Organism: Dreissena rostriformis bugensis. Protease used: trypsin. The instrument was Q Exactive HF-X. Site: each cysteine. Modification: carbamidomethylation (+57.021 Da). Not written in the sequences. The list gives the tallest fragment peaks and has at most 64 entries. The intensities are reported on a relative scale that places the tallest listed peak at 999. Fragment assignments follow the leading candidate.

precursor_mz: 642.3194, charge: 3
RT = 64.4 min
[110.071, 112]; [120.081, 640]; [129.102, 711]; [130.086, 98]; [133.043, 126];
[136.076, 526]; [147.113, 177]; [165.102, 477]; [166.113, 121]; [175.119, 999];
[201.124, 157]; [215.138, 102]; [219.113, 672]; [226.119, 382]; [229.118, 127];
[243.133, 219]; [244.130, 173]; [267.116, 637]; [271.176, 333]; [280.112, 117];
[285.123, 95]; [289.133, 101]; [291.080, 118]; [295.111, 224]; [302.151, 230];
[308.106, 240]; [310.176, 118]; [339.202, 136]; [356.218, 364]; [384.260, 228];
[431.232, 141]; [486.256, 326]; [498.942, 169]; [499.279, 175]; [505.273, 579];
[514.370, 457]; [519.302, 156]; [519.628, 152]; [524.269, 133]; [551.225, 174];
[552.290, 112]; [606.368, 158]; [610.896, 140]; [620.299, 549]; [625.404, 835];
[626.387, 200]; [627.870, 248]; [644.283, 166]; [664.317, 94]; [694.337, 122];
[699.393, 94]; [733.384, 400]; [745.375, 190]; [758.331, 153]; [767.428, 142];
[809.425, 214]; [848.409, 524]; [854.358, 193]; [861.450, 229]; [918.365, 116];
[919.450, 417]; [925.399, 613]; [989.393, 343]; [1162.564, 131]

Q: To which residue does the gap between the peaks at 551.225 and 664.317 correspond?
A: The gap amounts to 113.092; the matching residue is leucine or isoleucine (L/I) at residue mass 113.084.

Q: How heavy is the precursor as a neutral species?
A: Mass (neutral) 1923.936 Da, computed as (m/z − 1.00728) × 3.

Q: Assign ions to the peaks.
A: 120.081 (imm(F)) | 133.043 (imm(C(cam))) | 175.119 (y(1)) | 244.130 (y(5)-H2O++) | 267.116 (b(4)-H2O++) | 280.112 (a(2)) | 308.106 (b(2)) | 505.273 (y(5)) | 524.269 (y(10)++) | 551.225 (b(4)) | 620.299 (y(6)) | 664.317 (b(5)) | 733.384 (y(7)) | 745.375 (y(14)++) | 809.425 (y(15)++) | 848.409 (y(8)) | 919.450 (y(9)) | 1162.564 (y(11))

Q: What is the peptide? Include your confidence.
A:
#1 FCKDIVDKADIDSGSVR (99%)

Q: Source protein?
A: Uncharacterized protein (DPMN_184266, A0A9D4I679, Dreissena polymorpha), residues 1276 to 1292; number of other genes with the same peptide: 1.

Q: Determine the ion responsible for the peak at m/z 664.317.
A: That's b(5) at m/z 664.317, in other words the first 5 residues (FCKDI), charge 1+.